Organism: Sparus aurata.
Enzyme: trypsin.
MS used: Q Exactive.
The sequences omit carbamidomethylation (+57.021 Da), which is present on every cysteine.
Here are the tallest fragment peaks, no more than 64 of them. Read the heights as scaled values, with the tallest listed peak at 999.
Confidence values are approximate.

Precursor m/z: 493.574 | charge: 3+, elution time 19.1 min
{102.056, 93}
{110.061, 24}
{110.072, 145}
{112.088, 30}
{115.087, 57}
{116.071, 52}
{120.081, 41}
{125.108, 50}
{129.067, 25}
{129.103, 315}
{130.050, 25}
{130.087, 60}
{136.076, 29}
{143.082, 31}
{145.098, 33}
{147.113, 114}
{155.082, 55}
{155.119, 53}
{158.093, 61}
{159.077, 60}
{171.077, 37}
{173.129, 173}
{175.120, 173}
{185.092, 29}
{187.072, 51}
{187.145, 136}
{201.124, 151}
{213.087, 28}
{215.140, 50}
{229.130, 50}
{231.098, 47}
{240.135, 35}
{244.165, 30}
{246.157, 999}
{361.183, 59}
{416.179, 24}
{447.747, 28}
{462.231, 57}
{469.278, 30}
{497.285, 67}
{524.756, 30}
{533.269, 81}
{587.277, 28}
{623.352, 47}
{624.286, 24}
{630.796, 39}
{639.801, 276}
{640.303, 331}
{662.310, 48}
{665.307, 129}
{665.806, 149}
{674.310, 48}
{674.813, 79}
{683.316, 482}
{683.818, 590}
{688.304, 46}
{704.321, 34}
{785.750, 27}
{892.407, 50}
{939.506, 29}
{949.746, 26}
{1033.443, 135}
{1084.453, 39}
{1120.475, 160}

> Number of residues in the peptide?
The peptide has 13 residues.

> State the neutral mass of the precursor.
From (m/z − 1.00728) × 3 we get 1477.700 Da.

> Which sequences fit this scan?
LSTERTEEATDAR - 0.99

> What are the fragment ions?
102.056 E immonium, 112.088 R-NH3 immonium, 158.093 y1-NH3, 159.077 internal DA-CO, 173.129 a2, 175.120 y1, 187.072 internal DA, 201.124 b2, 213.087 internal TE-H2O, 229.130 y2-NH3, 231.098 internal TE, 246.157 y2, 361.183 y3, 462.231 y4, 524.756 y9++, 533.269 y5, 630.796 y11-H2O++, 639.801 y11++, 640.303 y11++ 13C, 662.310 y6, 674.310 y12-H2O++, 683.316 y12++, 683.818 y12++ 13C, 892.407 y8

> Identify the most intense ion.
The identity of the m/z 246.157 peak is y2: the last 2 residues (AR), charge 1+.

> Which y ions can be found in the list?
y1, y2, y3, y4, y5, y6, y8, y9, y11 and y12.

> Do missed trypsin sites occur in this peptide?
1: after R5.